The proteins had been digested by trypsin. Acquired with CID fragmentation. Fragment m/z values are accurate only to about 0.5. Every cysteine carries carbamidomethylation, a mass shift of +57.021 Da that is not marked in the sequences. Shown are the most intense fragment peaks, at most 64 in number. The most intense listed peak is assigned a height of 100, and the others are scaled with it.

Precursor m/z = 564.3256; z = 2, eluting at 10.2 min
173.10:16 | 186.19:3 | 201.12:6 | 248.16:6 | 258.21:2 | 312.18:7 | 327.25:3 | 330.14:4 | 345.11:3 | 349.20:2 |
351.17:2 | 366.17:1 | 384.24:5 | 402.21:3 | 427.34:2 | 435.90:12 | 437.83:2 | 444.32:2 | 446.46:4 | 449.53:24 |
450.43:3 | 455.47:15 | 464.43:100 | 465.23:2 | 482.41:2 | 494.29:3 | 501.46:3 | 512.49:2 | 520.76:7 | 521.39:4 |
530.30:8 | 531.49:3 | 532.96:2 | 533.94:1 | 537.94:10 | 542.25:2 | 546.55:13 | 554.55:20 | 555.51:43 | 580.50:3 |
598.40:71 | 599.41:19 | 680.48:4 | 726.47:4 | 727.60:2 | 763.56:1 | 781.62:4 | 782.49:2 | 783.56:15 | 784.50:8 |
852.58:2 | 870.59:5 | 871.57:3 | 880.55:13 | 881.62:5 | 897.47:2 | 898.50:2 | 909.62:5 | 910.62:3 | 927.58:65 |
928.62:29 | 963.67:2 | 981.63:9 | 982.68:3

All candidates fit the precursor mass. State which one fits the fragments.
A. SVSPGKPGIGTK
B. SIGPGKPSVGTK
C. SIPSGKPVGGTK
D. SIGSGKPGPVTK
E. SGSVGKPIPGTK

Candidate D.

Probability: 99%
Marked peaks: 173.10 -> a2 | 201.12 -> b2 | 248.16 -> y2 | 258.21 -> b3 | 327.25 -> b4-H2O | 345.11 -> b4 | 384.24 -> b5-H2O | 402.21 -> b5 | 435.90 -> y9 2+ | 444.32 -> y4 | 455.47 -> y10-H2O 2+ | 464.43 -> y10 2+ | 501.46 -> y5 | 530.30 -> b6 | 531.49 -> b6 isotope | 555.51 -> prec-H2O 2+ | 598.40 -> y6 | 599.41 -> y6 isotope | 726.47 -> y7 | 727.60 -> y7 isotope | 781.62 -> b9 | 782.49 -> b9 isotope | 783.56 -> y8 | 784.50 -> y8 isotope | 870.59 -> y9 | 871.57 -> y9 isotope | 880.55 -> b10 | 881.62 -> b10 isotope | 909.62 -> y10-H2O | 927.58 -> y10 | 928.62 -> y10 isotope | 963.67 -> b11-H2O | 981.63 -> b11 | 982.68 -> b11 isotope